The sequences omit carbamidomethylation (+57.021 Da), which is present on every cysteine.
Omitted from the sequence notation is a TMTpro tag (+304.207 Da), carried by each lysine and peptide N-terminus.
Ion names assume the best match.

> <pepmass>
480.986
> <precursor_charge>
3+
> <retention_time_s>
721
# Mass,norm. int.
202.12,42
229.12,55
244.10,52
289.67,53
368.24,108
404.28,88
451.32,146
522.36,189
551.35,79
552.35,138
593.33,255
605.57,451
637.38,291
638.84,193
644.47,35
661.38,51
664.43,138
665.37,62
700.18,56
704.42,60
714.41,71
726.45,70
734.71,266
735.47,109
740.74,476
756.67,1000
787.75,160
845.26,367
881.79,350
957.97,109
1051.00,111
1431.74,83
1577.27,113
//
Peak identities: 451.32 (y1 +K), 522.36 (y2 +A), 404.28 (b1 +V), 551.35 (b2 +F), 664.43 (b3 +L), 735.47 (b4 +A)
Proposed peptide: VFLALAAK
Assignment confidence: probable
Molecular formula: C57[13C]14H119N11[15N]4O15 | Matched intensity: 13% | Cleavages seen: 6 of 7 | Protein's organism: Homo sapiens | Order taken from the database: L5-A6

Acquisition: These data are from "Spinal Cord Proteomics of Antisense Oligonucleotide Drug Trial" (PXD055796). Source species: Homo sapiens. Sample details: run type: fraction series; material: spinal cord tissue; extract: high-pH reversed-phase peptide fraction; fraction: 60. Protease: trypsin. Precursors were fragmented using HCD; instrument: Orbitrap Astral.